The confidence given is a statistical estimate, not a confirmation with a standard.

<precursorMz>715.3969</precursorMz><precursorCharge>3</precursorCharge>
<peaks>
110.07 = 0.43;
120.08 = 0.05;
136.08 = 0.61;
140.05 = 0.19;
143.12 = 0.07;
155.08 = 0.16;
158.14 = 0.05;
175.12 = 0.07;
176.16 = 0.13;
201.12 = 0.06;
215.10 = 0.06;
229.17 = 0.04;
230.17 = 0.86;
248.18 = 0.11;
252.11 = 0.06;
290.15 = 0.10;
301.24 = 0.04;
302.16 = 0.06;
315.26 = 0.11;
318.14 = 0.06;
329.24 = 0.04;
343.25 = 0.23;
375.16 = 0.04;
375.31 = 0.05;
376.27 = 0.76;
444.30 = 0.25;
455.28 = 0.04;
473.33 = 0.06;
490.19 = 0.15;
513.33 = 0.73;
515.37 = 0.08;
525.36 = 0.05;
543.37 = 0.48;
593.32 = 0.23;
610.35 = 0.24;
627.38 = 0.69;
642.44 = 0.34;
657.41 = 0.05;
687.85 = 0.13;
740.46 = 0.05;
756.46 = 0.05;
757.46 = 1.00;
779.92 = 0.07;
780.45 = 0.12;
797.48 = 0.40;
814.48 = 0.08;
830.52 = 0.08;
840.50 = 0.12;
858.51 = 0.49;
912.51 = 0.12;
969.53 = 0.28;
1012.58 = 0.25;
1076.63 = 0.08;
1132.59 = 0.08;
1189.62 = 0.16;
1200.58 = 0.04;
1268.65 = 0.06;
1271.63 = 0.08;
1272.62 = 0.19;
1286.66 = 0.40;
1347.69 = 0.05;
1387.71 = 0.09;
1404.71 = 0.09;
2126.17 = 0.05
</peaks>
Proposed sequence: [TMT6plex]-LTVVDTPGYGDGINHK[TMT6plex]
Probability correct: 0.99
Formula: C90[13C]8H156N22[15N]2O29
Mass error: +0.4 ppm
Matched intensity: 83%
Bonds covered: 15 of 15
Residues whose order the peaks leave open: none
Fragment ions:
ion	m/z
imm. H	110.07
imm. Y	136.08
internal PG	155.08
internal TV	201.12
internal VD	215.10
cleaved tag	230.17
internal NH	252.11
a1	315.26
internal PGY	318.14
b1	343.25
internal PGYG	375.16
y1	376.27
b2	444.30
internal PGYGD	490.19
y2	513.33
a3	515.37
b3-H2O	525.36
b3	543.37
y3-NH3	610.35
y3	627.38
b4	642.44
y4	740.46
b5	757.46
y5-NH3	780.45
y5	797.48
a6	830.52
b6-H2O	840.50
b6	858.51
y6	912.51
y7	969.53
b8	1012.58
y8	1132.59
y9	1189.62
y10-H2O	1268.65
y10	1286.66
b11	1347.69
y11	1387.71
b12	1404.71

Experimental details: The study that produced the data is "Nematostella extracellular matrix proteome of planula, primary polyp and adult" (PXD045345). Species sampled: Nematostella vectensis. Sample details: material: decellularized mesoglea (extracellular matrix). Peptides were generated by digestion with trypsin. Measurements were performed with Q Exactive as the instrument.